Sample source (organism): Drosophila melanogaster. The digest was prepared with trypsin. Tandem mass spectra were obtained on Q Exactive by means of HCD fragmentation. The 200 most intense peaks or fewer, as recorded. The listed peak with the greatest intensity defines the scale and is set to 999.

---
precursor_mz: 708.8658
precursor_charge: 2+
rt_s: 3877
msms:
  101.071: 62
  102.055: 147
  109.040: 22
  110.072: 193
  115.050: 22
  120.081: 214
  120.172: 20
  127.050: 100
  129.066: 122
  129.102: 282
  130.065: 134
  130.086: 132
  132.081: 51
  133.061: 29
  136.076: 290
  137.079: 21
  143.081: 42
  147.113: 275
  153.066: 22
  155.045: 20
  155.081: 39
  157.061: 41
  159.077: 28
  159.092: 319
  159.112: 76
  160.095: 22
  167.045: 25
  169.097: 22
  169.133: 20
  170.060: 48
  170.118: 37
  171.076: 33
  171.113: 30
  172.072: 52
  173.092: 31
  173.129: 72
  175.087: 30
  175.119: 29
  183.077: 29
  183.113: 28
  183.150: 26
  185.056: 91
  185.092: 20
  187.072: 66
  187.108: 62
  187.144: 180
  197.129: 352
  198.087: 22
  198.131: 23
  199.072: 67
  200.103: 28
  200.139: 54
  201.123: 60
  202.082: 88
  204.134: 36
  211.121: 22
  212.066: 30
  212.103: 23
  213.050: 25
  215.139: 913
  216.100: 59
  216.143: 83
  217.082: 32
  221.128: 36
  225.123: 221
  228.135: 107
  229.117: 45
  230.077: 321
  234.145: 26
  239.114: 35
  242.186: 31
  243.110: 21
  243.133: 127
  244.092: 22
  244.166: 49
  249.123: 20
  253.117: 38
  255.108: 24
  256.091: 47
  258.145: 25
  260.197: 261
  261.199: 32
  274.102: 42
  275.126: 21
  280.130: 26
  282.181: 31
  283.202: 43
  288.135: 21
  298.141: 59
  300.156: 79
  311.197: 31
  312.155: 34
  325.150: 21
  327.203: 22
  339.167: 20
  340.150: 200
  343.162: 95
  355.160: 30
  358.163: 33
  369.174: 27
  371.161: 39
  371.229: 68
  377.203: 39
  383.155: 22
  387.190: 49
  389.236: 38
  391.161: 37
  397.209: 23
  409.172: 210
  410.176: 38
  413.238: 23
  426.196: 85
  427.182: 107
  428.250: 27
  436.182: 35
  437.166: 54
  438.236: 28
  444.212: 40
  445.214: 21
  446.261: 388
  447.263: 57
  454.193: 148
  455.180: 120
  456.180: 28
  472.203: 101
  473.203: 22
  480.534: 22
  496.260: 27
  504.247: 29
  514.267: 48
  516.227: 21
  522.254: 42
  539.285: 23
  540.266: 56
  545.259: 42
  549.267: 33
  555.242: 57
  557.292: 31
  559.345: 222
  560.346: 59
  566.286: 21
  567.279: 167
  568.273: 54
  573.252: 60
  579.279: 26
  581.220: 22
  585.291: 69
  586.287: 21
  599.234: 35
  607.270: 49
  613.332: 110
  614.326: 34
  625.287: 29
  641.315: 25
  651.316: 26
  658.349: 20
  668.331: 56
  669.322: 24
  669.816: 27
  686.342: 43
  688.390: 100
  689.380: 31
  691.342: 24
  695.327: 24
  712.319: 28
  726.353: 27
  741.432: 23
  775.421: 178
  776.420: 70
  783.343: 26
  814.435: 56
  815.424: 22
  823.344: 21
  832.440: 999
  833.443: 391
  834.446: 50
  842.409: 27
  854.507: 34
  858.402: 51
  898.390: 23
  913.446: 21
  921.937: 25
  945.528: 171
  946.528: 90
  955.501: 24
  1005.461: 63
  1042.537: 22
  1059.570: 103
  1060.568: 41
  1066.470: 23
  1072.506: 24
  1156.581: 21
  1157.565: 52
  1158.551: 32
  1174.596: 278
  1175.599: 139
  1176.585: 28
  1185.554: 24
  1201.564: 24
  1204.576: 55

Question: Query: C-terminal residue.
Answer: Residue: lysine (K).

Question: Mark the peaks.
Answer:
147.113	y1 +K
260.197	y2 +L
389.236	y3 +E
446.261	y4 +G
559.345	y5 +I
688.390	y6 +E
775.421	y7 +S
832.440	y8 +G
945.528	y9 +L
1059.570	y10 +N
1174.596	y11 +D
243.133	b2 +EI
358.163	b3 +D
472.203	b4 +N
585.291	b5 +L
129.102	y1-H2O
130.086	y1-NH3
242.186	y2-H2O
371.229	y3-H2O
428.250	y4-H2O
814.435	y8-H2O
815.424	y8-NH3
1042.537	y10-NH3
1156.581	y11-H2O
1157.565	y11-NH3
225.123	b2-H2O
340.150	b3-H2O
454.193	b4-H2O
455.180	b4-NH3
567.279	b5-H2O
625.287	b6-NH3
712.319	b7-NH3
102.055	a1
215.139	a2
444.212	a4
557.292	a5
159.077	int. GE-CO
171.113	int. LG
187.072	int. GE
199.072	int. SE-H2O
200.139	int. NL-CO
201.123	int. ID-CO
202.082	int. DN-CO
217.082	int. SE
228.135	int. NL
229.117	int. ID
230.077	int. DN
256.091	int. GSE-H2O
258.145	int. LGS
274.102	int. GSE
300.156	int. EIG
343.162	int. IDN
387.190	int. LGSE
413.238	int. IGEL
216.143	a2 13C
261.199	y2 13C
445.214	a4 13C
447.263	y4 13C
456.180	b4-NH3 13C
473.203	b4 13C
560.346	y5 13C
776.420	y7 13C
833.443	y8 13C
834.446	y8 13C2
946.528	y9 13C
1060.568	y10 13C
1175.599	y11 13C

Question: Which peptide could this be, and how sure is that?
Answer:
1. EIDNLGSEIGELK (confidence 99%)

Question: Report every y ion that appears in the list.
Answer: y1, y2, y3, y4, y5, y6, y7, y8, y9, y10 and y11.

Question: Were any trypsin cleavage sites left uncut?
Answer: Missed sites: 0.

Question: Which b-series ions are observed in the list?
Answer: b2, b3, b4 and b5.